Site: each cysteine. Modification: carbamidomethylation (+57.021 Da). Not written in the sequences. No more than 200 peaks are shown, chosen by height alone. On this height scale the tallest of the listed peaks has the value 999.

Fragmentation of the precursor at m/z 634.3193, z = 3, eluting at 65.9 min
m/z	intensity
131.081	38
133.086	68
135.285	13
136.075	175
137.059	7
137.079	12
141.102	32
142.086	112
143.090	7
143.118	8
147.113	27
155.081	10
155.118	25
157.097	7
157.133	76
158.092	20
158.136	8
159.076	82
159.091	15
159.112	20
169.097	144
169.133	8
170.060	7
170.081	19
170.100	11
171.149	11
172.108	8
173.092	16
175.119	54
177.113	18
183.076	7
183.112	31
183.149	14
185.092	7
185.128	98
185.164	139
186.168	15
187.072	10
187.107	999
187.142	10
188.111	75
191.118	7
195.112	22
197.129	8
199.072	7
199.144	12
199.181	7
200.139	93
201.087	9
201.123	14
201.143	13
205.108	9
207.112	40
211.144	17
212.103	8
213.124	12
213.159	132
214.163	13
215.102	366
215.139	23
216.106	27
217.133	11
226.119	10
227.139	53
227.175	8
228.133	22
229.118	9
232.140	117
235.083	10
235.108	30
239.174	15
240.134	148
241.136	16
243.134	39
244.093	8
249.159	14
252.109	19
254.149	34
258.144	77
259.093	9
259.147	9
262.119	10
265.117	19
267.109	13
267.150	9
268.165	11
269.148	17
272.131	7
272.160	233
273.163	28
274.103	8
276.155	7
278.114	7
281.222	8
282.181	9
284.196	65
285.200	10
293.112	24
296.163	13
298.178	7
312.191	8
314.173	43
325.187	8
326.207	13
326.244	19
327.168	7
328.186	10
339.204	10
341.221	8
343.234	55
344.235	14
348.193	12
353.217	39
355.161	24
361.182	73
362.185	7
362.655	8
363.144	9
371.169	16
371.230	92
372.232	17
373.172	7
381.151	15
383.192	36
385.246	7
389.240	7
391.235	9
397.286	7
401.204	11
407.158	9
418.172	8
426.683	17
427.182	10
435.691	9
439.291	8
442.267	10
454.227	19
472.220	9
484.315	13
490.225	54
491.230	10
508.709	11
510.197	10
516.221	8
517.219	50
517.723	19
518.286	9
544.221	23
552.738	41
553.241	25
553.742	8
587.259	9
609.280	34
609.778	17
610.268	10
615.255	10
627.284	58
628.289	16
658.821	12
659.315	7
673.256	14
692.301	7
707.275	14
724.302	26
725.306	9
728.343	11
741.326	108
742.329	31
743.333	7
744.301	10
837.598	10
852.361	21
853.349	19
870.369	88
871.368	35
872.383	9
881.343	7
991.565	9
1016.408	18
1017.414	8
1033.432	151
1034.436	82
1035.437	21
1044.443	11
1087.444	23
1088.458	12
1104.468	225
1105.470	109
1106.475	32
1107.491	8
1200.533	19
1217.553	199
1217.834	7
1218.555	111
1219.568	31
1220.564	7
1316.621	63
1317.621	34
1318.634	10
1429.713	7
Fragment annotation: 175.119 -> y1, 232.140 -> y2, 361.182 -> y3, 490.225 -> y4, 627.284 -> y5, 741.326 -> y6, 371.169 -> y6^2, 870.369 -> y7, 435.691 -> y7^2, 1033.432 -> y8, 517.219 -> y8^2, 1104.468 -> y9, 552.738 -> y9^2, 1217.553 -> y10, 609.280 -> y10^2, 1316.621 -> y11, 658.821 -> y11^2, 1429.713 -> y12, 215.102 -> b2, 314.173 -> b3, 401.204 -> b4, 158.092 -> y1-NH3, 724.302 -> y6-NH3, 362.655 -> y6-NH3^2, 852.361 -> y7-H2O, 853.349 -> y7-NH3, 426.683 -> y7-H2O^2, 1016.408 -> y8-NH3, 508.709 -> y8-NH3^2, 1087.444 -> y9-NH3, 544.221 -> y9-NH3^2, 1200.533 -> y10-NH3, 296.163 -> b3-H2O, 383.192 -> b4-H2O, 454.227 -> b5-H2O, 187.107 -> a2, 131.081 -> internal SA-CO, 157.133 -> internal AL-CO, 159.076 -> internal SA, 171.149 -> internal VV-CO, 185.128 -> internal AL, 185.164 -> internal LV-CO, 187.072 -> internal EG, 199.144 -> internal VV, 207.112 -> internal AY-CO, 213.159 -> internal LV, 235.108 -> internal AY, 240.134 -> internal VSA-H2O, 244.093 -> internal EN, 252.109 -> internal NH, 254.149 -> internal SAL-H2O, 258.144 -> internal VSA, 259.093 -> internal EE, 265.117 -> internal YE-CO, 267.109 -> internal HE, 272.160 -> internal SAL, 284.196 -> internal ALV, 293.112 -> internal YE, 326.244 -> internal LVL, 348.193 -> internal LAY, 371.230 -> internal VSAL, 381.151 -> internal ENH, 407.158 -> internal YEN, 510.197 -> internal ENHE, 136.075 -> Imm-Y, 137.079 -> Imm-Y M+1, 158.136 -> internal AL-CO M+1, 186.168 -> internal LV-CO M+1, 188.111 -> a2 M+1, 214.163 -> internal LV M+1, 216.106 -> b2 M+1, 241.136 -> internal VSA-H2O M+1, 259.147 -> internal VSA M+1, 273.163 -> internal SAL M+1, 285.200 -> internal ALV M+1, 362.185 -> y3 M+1, 372.232 -> internal VSAL M+1, 427.182 -> y7-H2O^2 M+1, 491.230 -> y4 M+1, 517.723 -> y8^2 M+1, 553.241 -> y9^2 M+1, 553.742 -> y9^2 M+2, 609.778 -> y10^2 M+1, 628.289 -> y5 M+1, 725.306 -> y6-NH3 M+1, 742.329 -> y6 M+1, 743.333 -> y6 M+2, 871.368 -> y7 M+1, 1017.414 -> y8-NH3 M+1, 1034.436 -> y8 M+1, 1035.437 -> y8 M+2, 1105.470 -> y9 M+1, 1106.475 -> y9 M+2, 1218.555 -> y10 M+1, 1219.568 -> y10 M+2, 1220.564 -> y10 M+3, 1317.621 -> y11 M+1, 1318.634 -> y11 M+2
Candidate: DVVSALVLAYENHEEGR
Reliability: confident
Mods: none | Theoretical neutral mass: 1899.9327 Da | Precursor mass error: +1.8 ppm | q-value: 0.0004

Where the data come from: Digestion: trypsin. Fragmented by HCD.